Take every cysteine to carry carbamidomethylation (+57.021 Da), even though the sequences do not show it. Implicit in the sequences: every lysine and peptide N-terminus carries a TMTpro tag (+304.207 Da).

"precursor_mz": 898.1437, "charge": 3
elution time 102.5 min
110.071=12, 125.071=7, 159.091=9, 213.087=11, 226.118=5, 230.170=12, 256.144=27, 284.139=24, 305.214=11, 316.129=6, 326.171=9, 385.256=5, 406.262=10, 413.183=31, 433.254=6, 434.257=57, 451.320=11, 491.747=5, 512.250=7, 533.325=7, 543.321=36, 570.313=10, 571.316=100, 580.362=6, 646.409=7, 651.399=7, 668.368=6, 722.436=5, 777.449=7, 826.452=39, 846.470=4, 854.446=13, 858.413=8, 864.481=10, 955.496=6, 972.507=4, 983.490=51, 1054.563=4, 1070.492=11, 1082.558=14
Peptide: LDIMSPQLSSGSSLTSQAAEPLR (highly likely, 90%)
Modified residues: only the fixed ones | Molecular formula: C108[13C]7H195N29[15N]2O40S | Calculated monoisotopic mass: 2691.4074 Da | Mass error: +0.7 ppm | Intensity explained: 9% | Bonds covered: 6 of 22 | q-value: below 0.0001 | Taxon: Mus musculus | Order not shown by the fragments: L1-D2, P6-L14, T15-E20, P21-R23
Fragment matches: [(305.21, "whole tag"), (385.26, "y3"), (533.33, "b2"), (646.41, "b3"), (777.45, "b4"), (846.47, "b5-H2O"), (864.48, "b5"), (972.51, "y9")]

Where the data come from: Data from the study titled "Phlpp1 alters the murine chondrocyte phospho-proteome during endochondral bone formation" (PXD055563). The biological material was derived from Mus musculus. Recorded for this sample: material: chondrocytes; extract: total protein (unenriched); fraction: 09. Protease: trypsin. Source instrument: Orbitrap Fusion Lumos.